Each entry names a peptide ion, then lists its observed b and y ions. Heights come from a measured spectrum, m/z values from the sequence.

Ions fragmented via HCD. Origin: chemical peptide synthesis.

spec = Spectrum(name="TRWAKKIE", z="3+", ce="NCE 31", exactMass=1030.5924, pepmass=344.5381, masses=[148.060, 258.156, 386.235, 389.239, 442.777, 444.235, 515.273, 517.334, 643.367, 771.462], heights=[92, 97, 22, 35, 22, 34, 46, 20, 100, 26], annotation=["y1", "b2", "b6^2", "y3", "b7^2", "b3", "b4", "y4", "b5", "b6"])

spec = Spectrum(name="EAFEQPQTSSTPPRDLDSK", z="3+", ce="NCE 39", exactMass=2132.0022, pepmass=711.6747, masses=[147.113, 201.087, 234.145, 348.155, 349.172, 462.256, 464.248, 601.804, 733.384, 764.884, 830.437, 927.489, 1028.537, 1115.569, 1202.601, 1303.649, 1431.707, 1528.760], heights=[26, 67, 65, 18, 5, 5, 4, 4, 3, 18, 17, 100, 15, 27, 44, 50, 6, 11], annotation=["y1", "b2", "y2", "b3", "y3", "y4", "y8^2", "y11^2", "y6", "y14^2", "y7", "y8", "y9", "y10", "y11", "y12", "y13", "y14"])

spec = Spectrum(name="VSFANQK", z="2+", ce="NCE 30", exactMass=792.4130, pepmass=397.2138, masses=[147.113, 187.108, 275.171, 304.164, 389.214, 460.251, 607.320, 694.352], heights=[13, 23, 12, 4, 26, 43, 55, 100], annotation=["y1", "b2", "y2", "y5^2", "y3", "y4", "y5", "y6"])

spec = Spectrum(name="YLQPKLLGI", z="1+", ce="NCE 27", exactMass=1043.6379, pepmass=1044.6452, masses=[277.155, 405.213, 415.292, 543.386, 630.361, 640.439, 743.445, 768.498, 856.529, 913.551], heights=[5, 12, 2, 2, 8, 100, 50, 8, 72, 12], annotation=["b2", "b3", "y4", "y5", "b5", "y6", "b6", "y7", "b7", "b8"])

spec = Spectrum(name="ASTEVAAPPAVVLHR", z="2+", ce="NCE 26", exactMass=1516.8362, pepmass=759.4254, masses=[175.119, 312.178, 389.167, 425.262, 444.774, 480.293, 488.235, 524.330, 559.272, 565.346, 630.309, 680.391, 791.489, 888.541, 959.578, 1030.616, 1129.684], heights=[2, 1, 8, 2, 11, 1, 8, 2, 11, 1, 12, 1, 5, 100, 26, 31, 7], annotation=["y1", "y2", "b4", "y3", "y8^2", "y9^2", "b5", "y4", "b6", "y11^2", "b7", "y13^2", "y7", "y8", "y9", "y10", "y11"])

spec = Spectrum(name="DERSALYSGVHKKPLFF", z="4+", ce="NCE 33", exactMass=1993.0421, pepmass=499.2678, masses=[166.086, 201.093, 244.609, 245.077, 280.127, 313.155, 336.669, 358.215, 387.226, 401.178, 441.580, 458.774, 479.275, 488.210, 508.308, 523.292, 536.819, 559.247, 580.335, 583.998, 610.328, 627.012, 651.386, 661.866, 672.331, 718.408, 736.386, 779.481, 835.394, 916.540], heights=[84, 2, 3, 5, 7, 25, 2, 5, 1, 7, 3, 17, 2, 15, 4, 10, 14, 100, 69, 5, 3, 2, 6, 66, 46, 11, 1, 6, 5, 5], annotation=["y1", "b3^2", "b4^2", "b2", "b5^2", "y2", "b6^2", "y9^3", "y10^3", "b3", "y11^3", "y7^2", "y12^3", "b4", "y8^2", "y4", "y9^2", "b5", "y10^2", "y15^3", "b16^3", "y16^3", "y5", "y11^2", "b6", "y12^2", "b13^2", "y6", "b7", "y7"])

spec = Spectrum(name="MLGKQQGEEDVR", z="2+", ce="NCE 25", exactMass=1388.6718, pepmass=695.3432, masses=[175.119, 245.132, 274.187, 302.153, 389.214, 430.248, 518.257, 544.770, 558.307, 573.281, 629.823, 647.299, 686.365, 704.321, 832.380, 960.438, 1001.472, 1116.499, 1145.555, 1215.567, 1258.639], heights=[9, 7, 100, 2, 3, 14, 6, 9, 15, 59, 17, 2, 11, 24, 27, 43, 2, 53, 19, 3, 2], annotation=["y1", "b2", "y2", "b3", "y3", "b4", "y4", "y9^2", "b5", "y10^2", "y11^2", "y5", "b6", "y6", "y7", "y8", "b9", "b10", "y10", "b11", "y11"])

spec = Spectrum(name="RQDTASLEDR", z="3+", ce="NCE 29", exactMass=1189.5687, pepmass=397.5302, masses=[175.119, 251.124, 266.640, 285.167, 290.146, 400.194, 419.188, 501.242, 532.273, 572.279, 619.305, 659.311, 690.342], heights=[47, 7, 3, 18, 40, 54, 100, 68, 43, 45, 90, 26, 13], annotation=["y1", "b4^2", "y4^2", "b2", "y2", "b3", "y3", "b4", "y4", "b5", "y5", "b6", "y6"])